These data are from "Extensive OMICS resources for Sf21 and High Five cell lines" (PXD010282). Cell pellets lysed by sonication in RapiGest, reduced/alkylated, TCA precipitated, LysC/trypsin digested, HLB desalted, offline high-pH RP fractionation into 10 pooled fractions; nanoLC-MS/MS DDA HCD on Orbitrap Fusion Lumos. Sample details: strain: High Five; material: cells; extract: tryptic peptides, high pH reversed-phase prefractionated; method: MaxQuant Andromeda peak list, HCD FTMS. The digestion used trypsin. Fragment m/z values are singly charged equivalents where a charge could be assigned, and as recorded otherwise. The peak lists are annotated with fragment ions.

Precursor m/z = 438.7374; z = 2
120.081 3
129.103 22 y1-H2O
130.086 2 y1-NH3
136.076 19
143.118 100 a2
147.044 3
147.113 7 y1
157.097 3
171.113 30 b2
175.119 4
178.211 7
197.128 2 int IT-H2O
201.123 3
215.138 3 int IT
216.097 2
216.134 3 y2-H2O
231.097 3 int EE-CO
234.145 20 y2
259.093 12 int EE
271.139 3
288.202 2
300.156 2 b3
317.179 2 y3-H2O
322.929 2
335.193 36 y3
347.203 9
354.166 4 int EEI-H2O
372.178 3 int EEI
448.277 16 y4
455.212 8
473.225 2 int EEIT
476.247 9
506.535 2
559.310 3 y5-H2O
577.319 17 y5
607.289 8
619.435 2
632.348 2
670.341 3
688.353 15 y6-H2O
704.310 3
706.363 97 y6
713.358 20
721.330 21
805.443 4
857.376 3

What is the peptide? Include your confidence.
AVEEITSK (confidence 99%)

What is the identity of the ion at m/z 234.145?
The annotation at m/z 234.145 is y2, which stands for the last 2 residues (SK), charge 1+.

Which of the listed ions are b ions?
b2 and b3.

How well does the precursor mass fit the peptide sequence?
The mass error is +0.3 ppm, as the calculated m/z is 438.7373.